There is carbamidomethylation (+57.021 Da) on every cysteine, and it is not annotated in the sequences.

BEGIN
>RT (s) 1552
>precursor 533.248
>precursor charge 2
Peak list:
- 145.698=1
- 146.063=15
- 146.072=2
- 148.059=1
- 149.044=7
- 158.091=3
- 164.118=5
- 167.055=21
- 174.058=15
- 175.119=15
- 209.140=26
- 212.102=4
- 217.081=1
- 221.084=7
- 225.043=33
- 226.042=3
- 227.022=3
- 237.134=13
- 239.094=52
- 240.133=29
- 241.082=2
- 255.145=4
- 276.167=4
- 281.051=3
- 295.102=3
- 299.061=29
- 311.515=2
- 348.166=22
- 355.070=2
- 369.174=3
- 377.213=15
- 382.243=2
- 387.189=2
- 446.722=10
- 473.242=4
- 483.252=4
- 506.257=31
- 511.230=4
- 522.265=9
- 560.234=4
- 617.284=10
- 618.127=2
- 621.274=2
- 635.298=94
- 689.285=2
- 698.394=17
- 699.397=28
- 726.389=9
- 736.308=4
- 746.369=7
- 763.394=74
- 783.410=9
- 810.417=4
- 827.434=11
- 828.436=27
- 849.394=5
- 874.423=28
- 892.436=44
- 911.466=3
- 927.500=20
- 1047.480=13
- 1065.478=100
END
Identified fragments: 635.298 y5, 763.394 y6, 892.436 y7, 506.257 y4, 874.423 y7-H2O, 146.063 a1, 174.058 b1, 175.119 y1, 377.213 y3, 617.284 y5-H2O, 446.722 y7++, 746.369 y6-NH3, 560.234 b4, 276.167 y2, 158.091 y1-NH3, 369.174 internal-EKE-H2O, 689.285 b5, 387.189 internal-EKE
Plausible peptides:
1. [+42.0106]-MEKEETTR - 99%
Modified residues: acetylation on the N-terminus | Molecular formula: C42H72N12O18S | Intensity explained: 41% | Source protein: Neuroblast differentiation-associated protein AHNAK (AHNAK, Q09666) | Residues: 1-8 | Taxon: Homo sapiens | Order not shown by the fragments: none

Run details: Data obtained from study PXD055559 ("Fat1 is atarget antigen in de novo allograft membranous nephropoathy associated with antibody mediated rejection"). The sample under study is from Homo sapiens. Recorded for this sample: material: kidney allograft glomeruli (laser-microdissected, FFPE). Protease used: trypsin. The instrument used was Q Exactive.